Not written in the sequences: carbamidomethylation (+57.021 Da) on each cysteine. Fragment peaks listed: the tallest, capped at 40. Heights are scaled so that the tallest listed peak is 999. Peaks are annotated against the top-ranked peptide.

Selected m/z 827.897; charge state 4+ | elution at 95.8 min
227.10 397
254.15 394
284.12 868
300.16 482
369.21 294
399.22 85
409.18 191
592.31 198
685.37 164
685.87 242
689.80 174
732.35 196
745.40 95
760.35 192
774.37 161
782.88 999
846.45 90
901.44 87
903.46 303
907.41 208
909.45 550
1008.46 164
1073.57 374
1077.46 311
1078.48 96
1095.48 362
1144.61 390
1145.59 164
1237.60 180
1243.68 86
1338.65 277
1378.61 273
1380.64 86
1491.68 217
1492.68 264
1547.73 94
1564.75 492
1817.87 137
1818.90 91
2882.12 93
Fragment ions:
592.31: y5
1237.60: y10
1338.65: y11
1564.75: y13
782.88: y13²⁺
1817.87: y16
909.45: y16²⁺
409.18: b4
760.35: b7
907.41: b8
1008.46: b9
1095.48: b10
1378.61: b13
689.80: b13²⁺
1491.68: b14
1547.73: y13-NH3
774.37: y13-NH3²⁺
1077.46: b10-H2O
227.10: internal PE
254.15: internal PGV
284.12: internal PEG
300.16: internal EGI
1492.68: b14+i
Best hit: VGHDVDHFTSPEGIPGVPETNFNNRPNSFK, 90%
PTMs: none

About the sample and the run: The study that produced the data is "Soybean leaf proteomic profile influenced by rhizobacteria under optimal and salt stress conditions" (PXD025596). Taxon: Glycine max. The sample: material: leaf; setting: growth chamber, vermiculite; time: 28 days after planting. Protein cleavage by trypsin. Data acquired on Q Exactive HF.